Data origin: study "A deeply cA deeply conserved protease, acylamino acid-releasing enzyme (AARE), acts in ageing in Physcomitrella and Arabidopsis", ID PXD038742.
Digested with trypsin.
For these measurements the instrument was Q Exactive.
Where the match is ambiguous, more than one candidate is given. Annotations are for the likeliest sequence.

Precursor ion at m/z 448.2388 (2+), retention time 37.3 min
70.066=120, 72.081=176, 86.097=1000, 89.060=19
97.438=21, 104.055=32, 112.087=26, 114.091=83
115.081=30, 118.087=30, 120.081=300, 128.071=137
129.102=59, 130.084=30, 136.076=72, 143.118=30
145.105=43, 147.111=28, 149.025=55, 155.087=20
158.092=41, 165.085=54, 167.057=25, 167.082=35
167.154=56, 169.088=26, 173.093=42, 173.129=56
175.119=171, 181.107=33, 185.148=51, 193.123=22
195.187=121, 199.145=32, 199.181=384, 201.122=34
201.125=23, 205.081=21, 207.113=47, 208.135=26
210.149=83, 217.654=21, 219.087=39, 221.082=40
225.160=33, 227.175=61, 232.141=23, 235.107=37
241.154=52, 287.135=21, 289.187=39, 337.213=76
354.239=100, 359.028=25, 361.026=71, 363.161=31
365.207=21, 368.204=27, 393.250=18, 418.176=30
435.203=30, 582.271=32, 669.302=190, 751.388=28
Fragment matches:
- 175.119: y1 +R
- 435.203: y3 +ME
- 582.271: y4 +F
- 669.302: y5 +S
- 227.175: b2 +LI
- 158.092: y1-NH3
- 287.135: y2-NH3
- 418.176: y3-NH3
- 199.181: a2
- 173.129: int IS-CO
- 201.122: int IS
- 207.113: int SF-CO
- 235.107: int SF
- 86.097: immonium L/I
- 104.055: immonium M
- 112.087: immonium R-NH3
- 120.081: immonium F
Top candidate: LISFMER (confidence 95%)
Modifications: none; Molecular formula: C40H66N10O11S; Theoretical neutral mass: 894.4633 Da; Precursor error: -0.3 ppm; Matched intensity: 53%; Bonds covered: 4 of 6; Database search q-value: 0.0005; Protein match: Acyl-CoA dehydrogenase family member 11 (LOC112295055, A0A2K1J1Y7); Position in protein: 416-422; Observed mass: 894.463 Da; Order not shown by the fragments: M5-E6